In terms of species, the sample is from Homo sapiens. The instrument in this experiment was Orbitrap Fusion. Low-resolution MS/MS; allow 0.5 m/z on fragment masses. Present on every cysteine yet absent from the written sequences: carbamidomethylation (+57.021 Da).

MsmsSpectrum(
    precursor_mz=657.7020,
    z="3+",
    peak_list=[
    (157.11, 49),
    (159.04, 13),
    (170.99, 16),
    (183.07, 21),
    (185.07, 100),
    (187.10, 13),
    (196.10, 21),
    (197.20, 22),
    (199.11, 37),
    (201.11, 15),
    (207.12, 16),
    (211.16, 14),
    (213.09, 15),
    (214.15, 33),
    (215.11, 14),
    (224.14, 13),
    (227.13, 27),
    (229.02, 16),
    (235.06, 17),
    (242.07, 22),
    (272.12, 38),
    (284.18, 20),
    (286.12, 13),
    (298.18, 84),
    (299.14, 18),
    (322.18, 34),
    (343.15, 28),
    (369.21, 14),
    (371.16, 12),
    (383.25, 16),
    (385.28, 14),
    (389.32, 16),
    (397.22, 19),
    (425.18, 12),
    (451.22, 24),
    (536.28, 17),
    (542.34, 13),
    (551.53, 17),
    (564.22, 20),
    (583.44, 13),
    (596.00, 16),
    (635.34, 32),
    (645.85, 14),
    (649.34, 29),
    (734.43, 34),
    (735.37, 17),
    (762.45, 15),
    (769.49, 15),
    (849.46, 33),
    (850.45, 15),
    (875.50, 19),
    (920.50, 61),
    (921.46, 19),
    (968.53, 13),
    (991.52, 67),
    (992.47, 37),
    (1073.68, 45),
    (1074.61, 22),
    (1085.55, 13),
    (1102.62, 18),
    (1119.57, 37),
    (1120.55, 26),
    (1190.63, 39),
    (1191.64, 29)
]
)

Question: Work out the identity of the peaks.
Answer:
322.18,y2
451.22,y3
564.22,y4
635.34,y5
734.43,y6
849.46,y7
920.50,y8
991.52,y9
1119.57,y10
1190.63,y11
596.00,y11++
298.18,b3
157.11,a2
383.25,a4
185.07,y1 or b2
735.37,y6 iso1
850.45,y7 iso1
921.46,y8 iso1
992.47,y9 iso1
1120.55,y10 iso1
1191.64,y11 iso1

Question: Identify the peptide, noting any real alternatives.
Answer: ALLLVGDVAQAADVAIEHR[Label:13C(6)15N(4)] (high, 98%)

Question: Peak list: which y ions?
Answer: y2, y3, y4, y5, y6, y7, y8, y9, y10 and y11.

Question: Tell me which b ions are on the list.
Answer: b3.

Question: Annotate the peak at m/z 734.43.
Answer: m/z 734.43 corresponds to y6, i.e. the last 6 residues (VAIEHR), charge 1+.